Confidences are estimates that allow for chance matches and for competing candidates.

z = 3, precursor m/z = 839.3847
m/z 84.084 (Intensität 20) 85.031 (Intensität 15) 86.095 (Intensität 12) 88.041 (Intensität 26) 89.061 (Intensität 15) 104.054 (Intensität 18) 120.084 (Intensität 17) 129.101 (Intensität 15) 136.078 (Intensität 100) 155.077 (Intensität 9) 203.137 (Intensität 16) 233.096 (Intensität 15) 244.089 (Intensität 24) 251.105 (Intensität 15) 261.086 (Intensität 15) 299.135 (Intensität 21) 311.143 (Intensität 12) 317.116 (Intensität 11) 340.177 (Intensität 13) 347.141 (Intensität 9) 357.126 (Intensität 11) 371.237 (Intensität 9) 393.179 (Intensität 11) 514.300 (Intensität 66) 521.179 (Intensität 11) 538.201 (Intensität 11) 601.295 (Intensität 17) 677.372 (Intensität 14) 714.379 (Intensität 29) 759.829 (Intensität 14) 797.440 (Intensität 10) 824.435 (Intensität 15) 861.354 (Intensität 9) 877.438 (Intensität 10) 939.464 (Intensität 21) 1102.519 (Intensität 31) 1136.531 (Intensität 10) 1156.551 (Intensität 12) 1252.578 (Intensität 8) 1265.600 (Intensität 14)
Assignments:
* 514.300 = y4
* 677.372 = y5 +Y
* 824.435 = y6 +F
* 939.464 = y7 +D
* 1102.519 = y8 +Y
* 1265.600 = y9 +Y
* 877.438 = y13(2+)
* 244.089 = b2 +NE
* 538.201 = b4 +MY
* 357.126 = b3-H2O
* 521.179 = b4-NH3
* 861.354 = b7-NH3
* 347.141 = a3
* 311.143 = int(FY)
* 601.295 = int(PKDPY)
* 714.379 = int(PKDPYL)
* 84.084 = immonium K-NH3
* 86.095 = immonium L/I
* 88.041 = immonium D
* 104.054 = immonium M
* 120.084 = immonium F
* 136.078 = immonium Y
Top hit: NEMYPKDPYLYYDFYPLER
Confidence: 0.99
Not ruled out: -
Modifications: none
Chemical formula: C120H162N24O34S
Calculated monoisotopic mass: 2515.1406 Da
Explained intensity: 68%
Cleavages seen: 9 of 18
Order not shown by the fragments: N1-E2, M3-Y4, P5-K6, D7-L10, P16-R19

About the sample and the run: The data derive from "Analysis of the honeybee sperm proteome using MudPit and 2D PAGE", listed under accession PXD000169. Source species: Apis mellifera. Conditions of this sample: material: sperm; time: adult male, 2-3 weeks after emergence; method: MudPIT, strong cation exchange then C18, Agilent QTOF. Peptides were generated by digestion with trypsin.